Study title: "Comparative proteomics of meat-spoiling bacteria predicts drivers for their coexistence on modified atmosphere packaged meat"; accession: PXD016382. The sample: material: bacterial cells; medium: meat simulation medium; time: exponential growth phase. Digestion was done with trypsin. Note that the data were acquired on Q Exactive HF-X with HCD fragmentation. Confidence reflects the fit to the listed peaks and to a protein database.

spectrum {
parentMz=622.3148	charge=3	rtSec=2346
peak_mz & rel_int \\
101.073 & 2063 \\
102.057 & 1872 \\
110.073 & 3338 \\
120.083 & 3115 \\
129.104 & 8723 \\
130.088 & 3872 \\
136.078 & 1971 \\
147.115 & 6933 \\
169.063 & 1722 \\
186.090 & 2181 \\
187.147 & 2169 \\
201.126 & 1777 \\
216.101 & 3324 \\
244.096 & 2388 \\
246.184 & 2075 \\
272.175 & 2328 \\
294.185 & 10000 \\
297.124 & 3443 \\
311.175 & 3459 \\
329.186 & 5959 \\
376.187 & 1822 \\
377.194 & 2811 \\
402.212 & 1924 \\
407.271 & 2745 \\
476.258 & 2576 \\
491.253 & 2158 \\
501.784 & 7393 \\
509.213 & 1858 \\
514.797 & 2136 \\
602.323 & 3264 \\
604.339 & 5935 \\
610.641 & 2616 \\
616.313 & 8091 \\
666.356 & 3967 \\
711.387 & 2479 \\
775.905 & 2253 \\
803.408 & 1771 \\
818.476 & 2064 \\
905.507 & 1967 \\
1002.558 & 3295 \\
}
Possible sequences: {"EGQETLKEFHYEGGIK": "90%"}
Mass error: +11.9 ppm | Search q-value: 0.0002
Assignments:
* 101.07 = immonium Q
* 102.06 = a1
* 110.07 = immonium H
* 120.08 = immonium F
* 129.10 = y1-H2O
* 130.09 = y1-NH3
* 136.08 = immonium Y
* 147.12 = y1
* 169.06 = b2-H2O
* 244.10 = internal EGG
* 297.12 = b3-H2O
* 402.21 = y7++
* 616.31 = p-H2O+++
* 666.36 = y6
* 711.39 = y12++
* 775.91 = y13++
* 803.41 = y7